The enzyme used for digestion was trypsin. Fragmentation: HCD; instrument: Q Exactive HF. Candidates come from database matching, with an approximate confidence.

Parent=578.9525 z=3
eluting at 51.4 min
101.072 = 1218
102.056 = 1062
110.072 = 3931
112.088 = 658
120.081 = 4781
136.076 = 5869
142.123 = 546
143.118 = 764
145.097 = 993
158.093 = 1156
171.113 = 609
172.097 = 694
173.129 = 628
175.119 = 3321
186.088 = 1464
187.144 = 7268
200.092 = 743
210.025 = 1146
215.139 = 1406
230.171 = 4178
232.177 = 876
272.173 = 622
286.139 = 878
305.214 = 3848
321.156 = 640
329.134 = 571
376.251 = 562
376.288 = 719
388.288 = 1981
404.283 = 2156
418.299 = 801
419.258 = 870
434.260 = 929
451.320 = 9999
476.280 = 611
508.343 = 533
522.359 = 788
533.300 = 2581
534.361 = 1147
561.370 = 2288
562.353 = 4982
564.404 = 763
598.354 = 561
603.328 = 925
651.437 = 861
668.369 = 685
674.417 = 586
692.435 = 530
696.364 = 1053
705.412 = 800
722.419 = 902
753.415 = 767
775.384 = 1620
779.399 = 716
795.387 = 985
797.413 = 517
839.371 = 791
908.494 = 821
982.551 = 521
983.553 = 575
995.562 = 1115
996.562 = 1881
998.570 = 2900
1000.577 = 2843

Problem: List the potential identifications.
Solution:
1. [+304.2071]-NGGYTVGDFM[+15.9949]TPR, near certain

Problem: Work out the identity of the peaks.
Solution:
ion	m/z
imm. R-NH3	112.09
imm. F	120.08
imm. Y	136.08
y1-NH3	158.09
y1	175.12
y2	272.17
cleaved tag	305.21
b1	419.26
b2	476.28
b3	533.30
y5-CH4SO	603.33
a4	668.37
b4	696.36
b5-H2O	779.40
b5	797.41
y7	839.37

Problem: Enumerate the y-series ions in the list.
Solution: y1, y2 and y7.

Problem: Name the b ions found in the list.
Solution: b1, b2, b3, b4 and b5.

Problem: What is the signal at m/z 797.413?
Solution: m/z 797.413 = b5; the first 5 residues (NGGYT), charge 1+.

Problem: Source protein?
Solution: CBS domain-containing protein CBSX2, chloroplastic (CBSX2, Q9C5D0), residues 74 to 86; the same sequence is also encoded elsewhere (other genes: 2).